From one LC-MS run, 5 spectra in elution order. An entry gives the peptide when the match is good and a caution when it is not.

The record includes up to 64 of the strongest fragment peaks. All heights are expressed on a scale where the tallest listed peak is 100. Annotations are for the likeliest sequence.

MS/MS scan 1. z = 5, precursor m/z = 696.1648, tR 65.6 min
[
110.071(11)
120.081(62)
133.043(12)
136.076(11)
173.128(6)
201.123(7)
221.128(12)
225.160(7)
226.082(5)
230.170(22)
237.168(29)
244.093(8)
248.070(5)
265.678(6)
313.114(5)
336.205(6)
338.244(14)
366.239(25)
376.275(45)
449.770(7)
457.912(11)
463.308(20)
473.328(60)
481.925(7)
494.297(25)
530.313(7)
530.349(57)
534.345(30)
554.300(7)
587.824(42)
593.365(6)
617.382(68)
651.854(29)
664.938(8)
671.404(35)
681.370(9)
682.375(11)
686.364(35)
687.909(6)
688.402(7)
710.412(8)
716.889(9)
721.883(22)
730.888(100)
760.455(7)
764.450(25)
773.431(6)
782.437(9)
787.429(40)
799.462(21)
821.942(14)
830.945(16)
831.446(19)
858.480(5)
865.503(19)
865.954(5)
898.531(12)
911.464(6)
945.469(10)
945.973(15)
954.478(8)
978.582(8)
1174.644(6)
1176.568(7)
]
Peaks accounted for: 376.275 (y(1)) | 473.328 (y(2)) | 237.168 (y(2)++) | 530.349 (y(3)) | 265.678 (y(3)++) | 617.382 (y(4)) | 764.450 (y(5)) | 865.503 (y(6)) | 978.582 (y(7)) | 530.313 (b(7)++) | 1174.644 (b(8)) | 587.824 (b(8)++) | 651.854 (b(9)++) | 730.888 (b(11)++) | 787.429 (b(12)++) | 830.945 (b(13)++) | 954.478 (b(15)++) | 686.364 (b(10)-H2O++) | 721.883 (b(11)-H2O++) | 821.942 (b(13)-H2O++) | 945.469 (b(15)-H2O++) | 945.973 (b(15)-NH3++) | 173.128 (internal LS-CO) | 201.123 (internal LS) | 244.093 (internal DQ) | 248.070 (internal SC(+57.02)) | 120.081 (imm F) | 133.043 (imm C(cam)) | 136.076 (imm Y) | 230.170 (tag ion) | 831.446 (b(13)++ M+1)
Best candidate: (+229.16)-YRLPSNVDQSALSC(+57.02)SLSADGM(+15.99)LTFSGPK(+229.16) picked at isotope +1, very likely, 90%
Explained intensity: 69%; Order not shown by the fragments: Y1-V7, S10-A11, C14-S15, L16-M21

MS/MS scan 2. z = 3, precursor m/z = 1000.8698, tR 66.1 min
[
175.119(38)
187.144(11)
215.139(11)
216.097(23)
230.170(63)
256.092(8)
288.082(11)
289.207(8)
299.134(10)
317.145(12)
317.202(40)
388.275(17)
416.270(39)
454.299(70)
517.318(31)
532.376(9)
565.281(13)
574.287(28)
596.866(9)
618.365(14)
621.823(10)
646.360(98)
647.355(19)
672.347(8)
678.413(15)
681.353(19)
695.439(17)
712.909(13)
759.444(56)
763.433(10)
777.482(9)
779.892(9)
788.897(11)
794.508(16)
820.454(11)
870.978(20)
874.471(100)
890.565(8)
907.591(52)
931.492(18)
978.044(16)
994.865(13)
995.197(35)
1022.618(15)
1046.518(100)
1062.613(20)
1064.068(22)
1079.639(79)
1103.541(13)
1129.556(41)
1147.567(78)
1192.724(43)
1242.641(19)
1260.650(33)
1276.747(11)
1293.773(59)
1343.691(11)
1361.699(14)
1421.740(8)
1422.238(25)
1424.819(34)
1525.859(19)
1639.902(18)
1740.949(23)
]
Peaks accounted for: 175.119 (y(1)) | 532.376 (y(2)) | 695.439 (y(3)) | 794.508 (y(4)) | 907.591 (y(5)) | 454.299 (y(5)++) | 1022.618 (y(6)) | 1079.639 (y(7)) | 1192.724 (y(8)) | 596.866 (y(8)++) | 1293.773 (y(9)) | 1424.819 (y(10)) | 712.909 (y(10)++) | 1525.859 (y(11)) | 763.433 (y(11)++) | 1639.902 (y(12)) | 820.454 (y(12)++) | 1740.949 (y(13)) | 870.978 (y(13)++) | 978.044 (y(15)++) | 1064.068 (y(17)++) | 1242.641 (y(20)++) | 317.202 (b(1)) | 416.270 (b(2)) | 517.318 (b(3)) | 646.360 (b(4)) | 759.444 (b(5)) | 874.471 (b(6)) | 931.492 (b(7)) | 1046.518 (b(8)) | 1147.567 (b(9)) | 1260.650 (b(10)) | 1361.699 (b(11)) | 678.413 (y(3)-NH3) | 777.482 (y(4)-NH3) | 890.565 (y(5)-NH3) | 1062.613 (y(7)-NH3) | 1276.747 (y(9)-NH3) | 1129.556 (b(9)-H2O) | 1343.691 (b(11)-H2O) | 289.207 (a(1)) | 388.275 (a(2)) | 618.365 (a(4)) | 994.865 (precursor-H2O+++) | 995.197 (precursor-NH3+++) | 187.144 (internal TI-CO) | 215.139 (internal TI) | 216.097 (internal TN) | 288.082 (internal N(+0.98)GD) | 299.134 (internal TNT-H2O) | 317.145 (internal TNT) | 230.170 (tag ion)
Best candidate: (+229.16)-SVTELN(+0.98)GDTITNTMTLGDIVYK(+229.16)R, near certain, 99%
Explained intensity: 90%; Order not shown by the fragments: none

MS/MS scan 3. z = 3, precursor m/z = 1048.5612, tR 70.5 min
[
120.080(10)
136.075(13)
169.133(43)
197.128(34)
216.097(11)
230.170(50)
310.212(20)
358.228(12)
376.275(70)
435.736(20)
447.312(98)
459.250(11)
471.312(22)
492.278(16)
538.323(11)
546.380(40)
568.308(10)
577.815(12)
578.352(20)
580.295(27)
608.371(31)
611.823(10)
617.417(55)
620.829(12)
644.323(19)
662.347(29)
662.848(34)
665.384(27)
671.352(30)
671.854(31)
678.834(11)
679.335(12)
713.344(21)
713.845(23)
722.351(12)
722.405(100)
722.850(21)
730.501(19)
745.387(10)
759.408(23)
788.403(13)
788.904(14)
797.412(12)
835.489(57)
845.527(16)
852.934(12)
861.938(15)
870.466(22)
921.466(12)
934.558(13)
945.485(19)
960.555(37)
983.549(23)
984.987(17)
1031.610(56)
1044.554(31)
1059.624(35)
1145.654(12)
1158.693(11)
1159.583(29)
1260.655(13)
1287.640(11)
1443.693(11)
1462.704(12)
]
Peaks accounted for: 376.275 (y(1)) | 447.312 (y(2)) | 546.380 (y(3)) | 617.417 (y(4)) | 730.501 (y(5)) | 845.527 (y(6)) | 960.555 (y(7)) | 1059.624 (y(8)) | 1158.693 (y(9)) | 358.228 (b(1)) | 471.312 (b(2)) | 608.371 (b(3)) | 870.466 (b(5)) | 435.736 (b(5)++) | 983.549 (b(6)) | 492.278 (b(6)++) | 797.412 (b(12)++) | 620.829 (b(9)-H2O++) | 671.352 (b(10)-H2O++) | 788.403 (b(12)-H2O++) | 984.987 (b(15)-NH3++) | 216.097 (internal SQ) | 120.080 (imm F) | 136.075 (imm Y) | 230.170 (tag ion) | 671.854 (b(10)-H2O++ M+1) | 788.904 (b(12)-H2O++ M+1)
Best candidate: (+229.16)-QIHN(+0.98)FISTSTFSQYTVVDDIAVAK(+229.16), toss-up, 50%

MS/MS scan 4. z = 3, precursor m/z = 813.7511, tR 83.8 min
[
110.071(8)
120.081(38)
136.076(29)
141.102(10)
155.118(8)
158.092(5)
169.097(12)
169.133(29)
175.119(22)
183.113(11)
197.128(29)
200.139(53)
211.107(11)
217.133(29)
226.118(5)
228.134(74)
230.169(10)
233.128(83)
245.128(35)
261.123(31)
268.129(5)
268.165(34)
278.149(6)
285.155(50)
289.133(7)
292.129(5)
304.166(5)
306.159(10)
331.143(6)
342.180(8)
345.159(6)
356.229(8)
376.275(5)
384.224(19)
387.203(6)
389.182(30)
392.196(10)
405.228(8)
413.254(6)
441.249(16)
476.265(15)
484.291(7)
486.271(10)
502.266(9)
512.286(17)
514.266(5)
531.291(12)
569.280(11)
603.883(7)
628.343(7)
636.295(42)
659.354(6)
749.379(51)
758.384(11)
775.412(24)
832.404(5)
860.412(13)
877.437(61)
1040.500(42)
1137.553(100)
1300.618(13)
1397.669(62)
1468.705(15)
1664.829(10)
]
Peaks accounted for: 175.119 (y(1)) | 306.159 (y(2)) | 405.228 (y(3)) | 476.265 (y(4)) | 636.295 (y(5)) | 749.379 (y(6)) | 877.437 (y(7)) | 1040.500 (y(8)) | 1137.553 (y(9)) | 569.280 (y(9)++) | 1300.618 (y(10)) | 1397.669 (y(11)) | 1468.705 (y(12)) | 1664.829 (y(14)) | 228.134 (b(2)) | 285.155 (b(3)) | 384.224 (b(4)) | 531.291 (b(5)) | 628.343 (b(6)) | 775.412 (b(7)) | 158.092 (y(1)-NH3) | 289.133 (y(2)-NH3) | 860.412 (y(7)-NH3) | 211.107 (b(2)-NH3) | 268.129 (b(3)-NH3) | 514.266 (b(5)-NH3) | 758.384 (b(7)-NH3) | 200.139 (a(2)) | 356.229 (a(4)) | 141.102 (internal AP-CO) | 169.097 (internal AP) | 169.133 (internal PV-CO) | 197.128 (internal PV) | 217.133 (internal FP-CO) | 233.128 (internal PY-CO) | 245.128 (internal FP) | 261.123 (internal PY) | 268.165 (internal PVA) | 292.129 (internal YQ) | 304.166 (internal GVF) | 331.143 (internal C(+57.02)AV) | 342.180 (internal PFP) | 345.159 (internal LC(+57.02)A) | 389.182 (internal PYQ) | 392.196 (internal FPF) | 441.249 (internal PFPV) | 502.266 (internal PYQL) | 512.286 (internal PFPVA) | 120.081 (imm F) | 136.076 (imm Y)
Best candidate: NLGVFPFPVAPYPYQLC(+57.02)AVMR, near certain, 99%
Explained intensity: 92%; Order not shown by the fragments: N1-L2, P8-V9

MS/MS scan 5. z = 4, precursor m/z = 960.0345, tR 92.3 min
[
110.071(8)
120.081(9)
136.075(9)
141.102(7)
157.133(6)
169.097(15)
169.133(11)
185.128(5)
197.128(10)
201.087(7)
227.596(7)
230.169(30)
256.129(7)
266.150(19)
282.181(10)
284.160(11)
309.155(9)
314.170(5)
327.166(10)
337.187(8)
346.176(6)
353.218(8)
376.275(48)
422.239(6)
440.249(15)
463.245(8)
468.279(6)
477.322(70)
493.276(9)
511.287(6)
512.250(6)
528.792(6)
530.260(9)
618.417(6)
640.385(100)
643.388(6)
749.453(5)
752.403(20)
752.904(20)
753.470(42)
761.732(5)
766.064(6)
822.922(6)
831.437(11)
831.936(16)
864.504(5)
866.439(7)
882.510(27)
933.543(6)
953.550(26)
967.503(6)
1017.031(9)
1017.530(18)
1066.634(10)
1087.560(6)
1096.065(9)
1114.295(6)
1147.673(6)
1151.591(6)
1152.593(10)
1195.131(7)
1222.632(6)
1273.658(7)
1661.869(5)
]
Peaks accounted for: 376.275 (y(1)) | 477.322 (y(2)) | 640.385 (y(3)) | 753.470 (y(4)) | 882.510 (y(5)) | 953.550 (y(6)) | 1066.634 (y(7)) | 256.129 (b(3)) | 327.166 (b(4)) | 440.249 (b(5)) | 511.287 (b(6)) | 1661.869 (b(14)) | 831.437 (b(14)++) | 1096.065 (b(19)++) | 864.504 (y(5)-H2O) | 309.155 (b(4)-H2O) | 422.239 (b(5)-H2O) | 493.276 (b(6)-H2O) | 822.922 (b(14)-NH3++) | 1087.560 (b(19)-NH3++) | 141.102 (internal AP-CO) | 157.133 (internal AL-CO) | 169.097 (internal AP) | 169.133 (internal PV-CO) | 185.128 (internal AL) | 197.128 (internal PV) | 201.087 (internal AE) | 266.150 (internal PVS-H2O) | 282.181 (internal PAL) | 284.160 (internal PVS) | 314.170 (internal LAE) | 346.176 (internal PFT) | 353.218 (internal APAL) | 468.279 (internal PVSAL) | 530.260 (internal PSPFT) | 618.417 (internal IFK(+229.16)) | 749.453 (internal MIFK(+229.16)) | 120.081 (imm F) | 136.075 (imm Y) | 230.169 (tag ion) | 831.936 (b(14)++ M+1)
Best candidate: SAPALAC(+57.02)GNAMIFK(+229.16)PSPFTPVSALLLAEIYTK(+229.16), very likely, 90%
Explained intensity: 77%; Order not shown by the fragments: S1-P3, C7-K14, P15-T19, P20-L25

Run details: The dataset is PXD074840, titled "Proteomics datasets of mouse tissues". In terms of species, the sample is from Mus musculus. Tissue lysis in RIPA, acetone precipitation, trypsin digestion, TMT11plex labelling, ZIC-HILIC glycopeptide enrichment; Vanquish Neo nanoLC, Orbitrap Exploris 240, DDA stepped HCD. Experimental condition: strain: C57BL/6N; sex: male and female mixed in TMT set. Protease for the digest: trypsin. Recorded with HCD fragmentation (instrument: Orbitrap Exploris 240).